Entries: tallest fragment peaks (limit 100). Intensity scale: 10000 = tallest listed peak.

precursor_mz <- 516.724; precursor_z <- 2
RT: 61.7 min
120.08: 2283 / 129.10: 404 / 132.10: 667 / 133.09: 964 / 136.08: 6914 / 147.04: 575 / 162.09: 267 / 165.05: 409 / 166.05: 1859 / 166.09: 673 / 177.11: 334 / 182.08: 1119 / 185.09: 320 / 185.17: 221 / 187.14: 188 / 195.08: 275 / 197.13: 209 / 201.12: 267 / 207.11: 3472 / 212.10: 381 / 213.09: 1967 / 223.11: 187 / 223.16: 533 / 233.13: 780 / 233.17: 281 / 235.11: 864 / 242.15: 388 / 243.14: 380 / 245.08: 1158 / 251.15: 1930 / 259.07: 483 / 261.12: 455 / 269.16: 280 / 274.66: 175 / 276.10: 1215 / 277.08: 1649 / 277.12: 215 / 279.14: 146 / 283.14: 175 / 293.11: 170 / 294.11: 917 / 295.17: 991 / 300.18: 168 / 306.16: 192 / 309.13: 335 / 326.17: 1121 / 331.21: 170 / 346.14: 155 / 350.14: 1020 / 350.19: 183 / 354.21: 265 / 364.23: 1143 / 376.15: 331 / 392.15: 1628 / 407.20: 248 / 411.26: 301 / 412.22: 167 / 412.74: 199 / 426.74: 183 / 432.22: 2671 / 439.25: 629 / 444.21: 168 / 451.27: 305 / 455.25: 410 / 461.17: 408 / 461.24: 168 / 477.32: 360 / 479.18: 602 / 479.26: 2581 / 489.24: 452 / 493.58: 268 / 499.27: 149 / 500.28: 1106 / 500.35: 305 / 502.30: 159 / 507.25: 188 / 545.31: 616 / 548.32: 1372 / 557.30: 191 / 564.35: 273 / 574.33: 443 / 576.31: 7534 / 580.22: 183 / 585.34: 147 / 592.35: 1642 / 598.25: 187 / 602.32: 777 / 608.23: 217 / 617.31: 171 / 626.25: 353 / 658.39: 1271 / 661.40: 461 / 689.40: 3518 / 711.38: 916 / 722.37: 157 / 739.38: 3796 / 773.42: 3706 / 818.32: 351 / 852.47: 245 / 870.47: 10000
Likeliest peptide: SFDEFIQM(ox)
How sure: 90%
Next best: none close
Molecular formula: C46H65N9O16S
Bonds covered: 6 of 7
Protein's organism: Homo sapiens
Labelled peaks:
166.05: y1
294.11: y2
407.20: y3
235.11: b2
350.14: b3
479.18: b4
626.25: b5
276.10: y2-H2O
277.08: y2-NH3
461.17: b4-H2O
608.23: b5-H2O
207.11: a2
598.25: a5
Looks chimeric with: YPDLIHIY (2+), giving y1 182.08, b2 261.12, y2 295.17, b3 376.15, y3 432.22, b4 489.24, y4 545.31, b5 602.32, y5 658.39, b6 739.38, y6 773.42, b7 852.47, y7 870.47

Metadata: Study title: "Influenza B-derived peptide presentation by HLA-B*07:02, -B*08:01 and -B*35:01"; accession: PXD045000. The sample material stems from Homo sapiens. Conditions of this sample: strain: C1R.B*35:01; material: B-lymphoblastoid cells; genotype: transfected with HLA-B*35:01; treatment: uninfected; extract: HLA class I peptides immunopurified with W6/32 antibody; fraction: pool 9. Sample preparation did not include digestion with a protease. Which instrument? Q Exactive.